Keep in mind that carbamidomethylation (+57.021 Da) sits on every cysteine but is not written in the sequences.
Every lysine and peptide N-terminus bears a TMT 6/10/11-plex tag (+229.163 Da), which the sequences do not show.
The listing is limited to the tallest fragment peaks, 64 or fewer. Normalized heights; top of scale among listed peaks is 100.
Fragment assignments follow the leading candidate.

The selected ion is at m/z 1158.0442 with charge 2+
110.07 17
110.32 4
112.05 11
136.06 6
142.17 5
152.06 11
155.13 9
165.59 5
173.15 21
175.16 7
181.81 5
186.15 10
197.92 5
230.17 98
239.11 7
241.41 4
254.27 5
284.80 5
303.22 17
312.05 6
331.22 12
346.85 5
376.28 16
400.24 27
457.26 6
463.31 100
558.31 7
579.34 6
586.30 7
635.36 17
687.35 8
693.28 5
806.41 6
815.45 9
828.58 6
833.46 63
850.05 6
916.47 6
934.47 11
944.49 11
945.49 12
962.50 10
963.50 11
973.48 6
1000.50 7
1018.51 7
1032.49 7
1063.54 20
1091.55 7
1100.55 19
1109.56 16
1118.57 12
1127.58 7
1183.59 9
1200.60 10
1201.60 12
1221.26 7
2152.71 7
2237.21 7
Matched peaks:
y1 +K: 376.28
y2 +S: 463.31
y4 +GD: 635.36
y6 +PT: 833.46
y7 +E: 962.50
y8 +T: 1063.54
y9 +H: 1200.60
b1 +T: 331.22
y6-H2O: 815.45
y7-H2O: 944.49
y9-NH3: 1183.59
b2-H3PO4: 400.24
b3-H3PO4: 457.26
b4-H3PO4: 586.30
b5-H3PO4: 687.35
b7-H3PO4: 916.47
a1: 303.22
int. TH: 239.11
imm. H: 110.07
tag ion: 230.17
y7-H2O iso1: 945.49
y7 iso1: 963.50
y9 iso1: 1201.60
Proposed sequence: TS(ph)GETTQTHTEPTGDSK (confidence 55%); or TSGETTQT(ph)HTEPTGDSK (confidence 45%)
The peaks do not settle the modification site.
Protein match: Proliferation marker protein Ki-67 (MKI67, P46013)
Location: 2504-2520
Species: Homo sapiens
Precursor neutral mass: 2314.074 Da

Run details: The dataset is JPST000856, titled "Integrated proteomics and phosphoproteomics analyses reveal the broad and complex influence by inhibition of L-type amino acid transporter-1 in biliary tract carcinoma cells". Sample species: Homo sapiens. Conditions of this sample: strain: HuCCT1; material: biliary tract cancer cells; extract: IMAC phosphopeptide enrichment. Digestion of the proteins employed trypsin. The mass spectrometer was Q Exactive.